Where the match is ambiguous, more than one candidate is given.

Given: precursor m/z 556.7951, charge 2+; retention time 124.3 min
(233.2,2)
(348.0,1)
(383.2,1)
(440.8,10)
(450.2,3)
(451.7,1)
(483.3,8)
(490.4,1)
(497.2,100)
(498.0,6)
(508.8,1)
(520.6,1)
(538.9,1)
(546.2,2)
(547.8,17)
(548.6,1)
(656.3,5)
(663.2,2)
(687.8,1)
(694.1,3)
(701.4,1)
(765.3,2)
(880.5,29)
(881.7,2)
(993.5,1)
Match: (tmt)-GYPFADIT
ID confidence: 0.99
PTMs: a TMT 6/10/11-plex tag on the N-terminus; Formula: C50[13C]4H78N9[15N]O15; Intensity explained: 26%; Backbone bonds with an ion: 3 of 7; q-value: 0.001; Protein: Phosphoenolpyruvate synthase (PAPYR_1266, A0ABQ8UWG6); Protein positions: 412-419; Organism: Paratrimastix pyriformis; Order not shown by the fragments: G1-Y2, P3-F4, A5-D6, I7-T8
Explained peaks: b2+ (450.2), parent-H2O++ (547.8), b4+ (694.1), b6+ (880.5)

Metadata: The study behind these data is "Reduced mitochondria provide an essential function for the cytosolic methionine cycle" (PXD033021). Material from Paratrimastix pyriformis was analysed. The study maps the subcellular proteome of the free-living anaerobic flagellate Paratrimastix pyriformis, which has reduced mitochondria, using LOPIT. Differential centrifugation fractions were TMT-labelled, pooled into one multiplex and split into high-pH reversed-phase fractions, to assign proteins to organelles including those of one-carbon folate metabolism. Protease used: trypsin. Instrument: Orbitrap Fusion, CID. Fragment masses are of low resolution, good to about 0.5 m/z.